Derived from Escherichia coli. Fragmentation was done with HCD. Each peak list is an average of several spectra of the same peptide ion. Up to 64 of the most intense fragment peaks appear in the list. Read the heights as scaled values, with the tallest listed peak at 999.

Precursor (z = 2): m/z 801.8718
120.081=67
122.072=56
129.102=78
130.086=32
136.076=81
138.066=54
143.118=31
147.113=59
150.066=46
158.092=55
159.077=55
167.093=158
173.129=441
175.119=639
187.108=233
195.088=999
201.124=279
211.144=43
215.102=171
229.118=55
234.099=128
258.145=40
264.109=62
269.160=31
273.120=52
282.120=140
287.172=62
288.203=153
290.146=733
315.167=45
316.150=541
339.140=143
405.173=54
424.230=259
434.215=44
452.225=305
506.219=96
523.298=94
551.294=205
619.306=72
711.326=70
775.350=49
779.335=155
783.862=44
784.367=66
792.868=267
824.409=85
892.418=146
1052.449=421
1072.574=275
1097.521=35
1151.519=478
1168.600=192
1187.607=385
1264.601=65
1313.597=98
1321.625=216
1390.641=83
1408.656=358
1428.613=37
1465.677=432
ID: HGSGIVC[+57.0215]LC[+57.0215]ITDDR [confident, 99%]
Chemical formula: C64H107N21O23S2
Monoisotopic mass: 1601.7290 Da
Share of listed intensity explained: 66%
Identified fragments:
ion	m/z
b2	195.088
y2	290.146
y1	175.119
y9	1151.519
y13	1465.677
y8	1052.449
y12	1408.656
b5	452.225
p-H2O++	792.868
a5	424.230
y11	1321.625
b6	551.294
a2	167.093
y6	779.335
y7	892.418
b4	339.140
b3	282.120
b12	1313.597
y4	506.219
a6	523.298
b8	824.409
y12-H2O	1390.641
y5	619.306
b7	711.326
y10	1264.601
b3-H2O	264.109
y1-NH3	158.092
y3	405.173
y2-NH3	273.120
int GSGI	315.167
b5-H2O	434.215
int SGI	258.145
b13	1428.613
b10	1097.521